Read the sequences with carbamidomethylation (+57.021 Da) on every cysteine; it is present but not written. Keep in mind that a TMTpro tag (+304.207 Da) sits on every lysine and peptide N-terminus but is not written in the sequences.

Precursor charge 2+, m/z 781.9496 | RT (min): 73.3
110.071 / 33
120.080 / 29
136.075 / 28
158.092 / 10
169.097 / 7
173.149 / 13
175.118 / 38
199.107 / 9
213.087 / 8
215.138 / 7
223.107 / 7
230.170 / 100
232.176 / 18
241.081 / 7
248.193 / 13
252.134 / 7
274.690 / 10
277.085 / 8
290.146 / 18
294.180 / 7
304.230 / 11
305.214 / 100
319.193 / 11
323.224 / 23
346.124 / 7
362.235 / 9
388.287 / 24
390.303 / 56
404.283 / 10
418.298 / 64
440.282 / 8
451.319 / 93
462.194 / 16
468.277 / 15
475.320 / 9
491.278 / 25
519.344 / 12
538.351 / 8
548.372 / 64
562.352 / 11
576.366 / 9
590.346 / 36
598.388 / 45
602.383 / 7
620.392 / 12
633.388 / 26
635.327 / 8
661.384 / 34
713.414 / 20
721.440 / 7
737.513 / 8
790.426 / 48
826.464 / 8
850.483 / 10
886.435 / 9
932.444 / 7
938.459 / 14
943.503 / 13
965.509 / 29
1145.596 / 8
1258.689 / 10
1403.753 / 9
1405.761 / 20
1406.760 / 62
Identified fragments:
intact tag: 305.214
y1: 451.319
b1: 418.298
a1: 390.303
y2: 598.388
imm. F: 120.080
b6: 965.509
y3: 713.414
y5: 943.503
b2: 519.344
b3: 620.392
b5: 850.483
y7: 1145.596
b4: 721.440
b3-H2O: 602.383
int. TED: 346.124
Top candidate: ITTTEDFK (prob. 0.99)
Modifications: only the fixed ones
Molecular formula: C58[13C]14H117N11[15N]4O22
Intensity explained: 36%
Bonds covered: 7 of 7
From protein: Histone-lysine N-methyltransferase SETD2 (Setd2, E9Q5F9)
Position in protein: 2472-2479
Precursor neutral mass: 1561.885 Da

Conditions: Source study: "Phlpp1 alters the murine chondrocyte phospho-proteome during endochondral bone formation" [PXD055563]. In terms of species, the sample is from Mus musculus. The digest was prepared with trypsin. The instrument in this experiment was Orbitrap Fusion Lumos.